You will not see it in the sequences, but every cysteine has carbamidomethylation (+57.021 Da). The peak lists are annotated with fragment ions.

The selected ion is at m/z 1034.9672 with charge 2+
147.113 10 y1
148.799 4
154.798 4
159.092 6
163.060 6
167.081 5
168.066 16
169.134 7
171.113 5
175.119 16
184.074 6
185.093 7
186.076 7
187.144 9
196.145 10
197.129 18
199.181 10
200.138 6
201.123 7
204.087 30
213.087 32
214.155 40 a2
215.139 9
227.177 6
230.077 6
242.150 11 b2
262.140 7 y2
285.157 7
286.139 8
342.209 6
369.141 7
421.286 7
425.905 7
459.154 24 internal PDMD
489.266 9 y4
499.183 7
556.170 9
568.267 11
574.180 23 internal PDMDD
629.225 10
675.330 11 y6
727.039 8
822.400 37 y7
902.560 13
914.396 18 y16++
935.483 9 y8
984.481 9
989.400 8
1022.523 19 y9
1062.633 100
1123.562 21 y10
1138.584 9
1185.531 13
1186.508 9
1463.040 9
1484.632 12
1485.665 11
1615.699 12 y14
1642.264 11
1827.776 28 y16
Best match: QIPDMDDMTSIFGEQVDK (0.99)
Monoisotopic mass: 2067.9129 Da; Precursor mass error: +3.4 ppm; Explained intensity: 35%; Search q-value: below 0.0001; Precursor neutral mass: 2067.920 Da

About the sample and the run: The peptides result from digestion with trypsin. Fragmentation type: HCD.